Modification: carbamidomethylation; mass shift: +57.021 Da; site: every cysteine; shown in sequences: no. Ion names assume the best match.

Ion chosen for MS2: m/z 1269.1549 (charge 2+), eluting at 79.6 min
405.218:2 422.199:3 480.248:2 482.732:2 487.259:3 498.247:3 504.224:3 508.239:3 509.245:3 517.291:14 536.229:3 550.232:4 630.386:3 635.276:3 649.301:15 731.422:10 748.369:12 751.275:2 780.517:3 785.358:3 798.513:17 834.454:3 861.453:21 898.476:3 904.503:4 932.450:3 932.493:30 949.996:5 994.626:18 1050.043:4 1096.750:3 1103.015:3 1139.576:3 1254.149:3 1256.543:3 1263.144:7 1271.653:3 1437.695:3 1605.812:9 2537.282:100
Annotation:
y4 517.291
y5 +I 630.386
y6 +T 731.422
y12 1437.695
y14 +PA 1605.812
b4 550.232
b5 +V 649.301
b6 +V 748.369
b7 +I 861.453
b8 +A 932.493
y19-H2O++ 1050.043
precursor 2537.282
Peptide: LFCEVVIAPAYDDEAITILQEK (90%)
Intensity explained: 66%
Bonds covered: 9 of 21
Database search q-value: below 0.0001
Source protein: Bifunctional purine biosynthesis protein PurH (purH, A0A1M5GMY3)
Protein positions: 328-349
Measured neutral mass: 2536.295 Da
Order not fixed by the main ion series: L1-E4, P9-A10, Y11-I16, L19-K22

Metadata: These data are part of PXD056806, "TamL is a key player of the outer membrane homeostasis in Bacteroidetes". Taxon: Flavobacterium johnsoniae. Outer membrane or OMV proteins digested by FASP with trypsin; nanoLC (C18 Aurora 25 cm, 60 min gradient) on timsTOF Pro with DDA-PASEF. The sample: medium: CYE medium. Proteins were cut into peptides with trypsin. Spectrometer: timsTOF Pro.